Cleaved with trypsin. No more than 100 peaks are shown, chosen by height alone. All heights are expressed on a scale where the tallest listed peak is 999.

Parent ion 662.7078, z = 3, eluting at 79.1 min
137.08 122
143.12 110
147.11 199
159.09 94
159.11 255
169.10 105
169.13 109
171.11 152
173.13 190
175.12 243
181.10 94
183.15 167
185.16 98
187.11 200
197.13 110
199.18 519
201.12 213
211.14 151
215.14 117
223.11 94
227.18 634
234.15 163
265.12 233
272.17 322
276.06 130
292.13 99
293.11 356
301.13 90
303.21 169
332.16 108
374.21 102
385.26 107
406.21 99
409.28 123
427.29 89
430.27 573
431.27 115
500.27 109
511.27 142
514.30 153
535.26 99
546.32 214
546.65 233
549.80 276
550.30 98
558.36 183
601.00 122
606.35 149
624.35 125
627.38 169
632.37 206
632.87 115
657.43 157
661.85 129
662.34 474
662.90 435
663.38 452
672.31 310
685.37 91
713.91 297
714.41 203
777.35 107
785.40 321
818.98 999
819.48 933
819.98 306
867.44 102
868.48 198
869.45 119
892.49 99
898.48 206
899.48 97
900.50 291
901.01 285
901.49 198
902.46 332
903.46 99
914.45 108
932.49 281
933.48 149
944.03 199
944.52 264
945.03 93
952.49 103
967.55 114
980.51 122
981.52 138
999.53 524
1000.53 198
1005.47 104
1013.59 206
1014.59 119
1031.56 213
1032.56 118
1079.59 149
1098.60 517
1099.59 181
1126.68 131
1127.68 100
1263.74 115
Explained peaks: nothing assigned
Candidate peptides: no peptide assigned
Precursor neutral mass: 1985.102 Da